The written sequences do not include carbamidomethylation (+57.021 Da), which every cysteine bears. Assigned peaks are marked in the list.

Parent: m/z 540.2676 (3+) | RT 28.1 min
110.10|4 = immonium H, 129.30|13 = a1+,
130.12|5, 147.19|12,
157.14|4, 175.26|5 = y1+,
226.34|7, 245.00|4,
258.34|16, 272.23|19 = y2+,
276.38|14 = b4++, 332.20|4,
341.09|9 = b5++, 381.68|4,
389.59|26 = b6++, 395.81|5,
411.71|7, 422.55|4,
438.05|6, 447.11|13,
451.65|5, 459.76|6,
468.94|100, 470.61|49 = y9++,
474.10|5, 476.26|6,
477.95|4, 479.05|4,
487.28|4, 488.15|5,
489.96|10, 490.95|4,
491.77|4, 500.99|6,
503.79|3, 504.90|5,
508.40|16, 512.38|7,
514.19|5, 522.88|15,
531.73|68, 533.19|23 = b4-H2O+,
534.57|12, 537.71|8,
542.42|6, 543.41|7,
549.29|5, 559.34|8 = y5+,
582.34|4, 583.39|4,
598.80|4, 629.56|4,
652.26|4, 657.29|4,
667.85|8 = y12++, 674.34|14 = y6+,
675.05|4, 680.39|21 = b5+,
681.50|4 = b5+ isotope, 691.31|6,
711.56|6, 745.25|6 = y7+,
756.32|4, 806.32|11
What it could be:
1. RKHEEPPADSAEPR 99%
Monoisotopic mass: 1617.7859 Da
Precursor error: -3.1 ppm
Explained intensity: 32%
Backbone bonds with an ion: 9 of 13
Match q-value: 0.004
From protein: Tubby-related protein 1 (Tulp1, Q9Z273)
Observed mass: 1617.781 Da

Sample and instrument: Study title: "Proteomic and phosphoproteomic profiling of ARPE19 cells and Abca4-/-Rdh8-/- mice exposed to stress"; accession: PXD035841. Organisms in this study: Homo sapiens and Mus musculus. The sample: genotype: Abca4-/-Rdh8-/- double knockout; material: retina. Digestion: trypsin. MS/MS on Orbitrap Fusion Lumos, fragmentation by HCD. The fragment scans are low resolution (about ±0.5 m/z).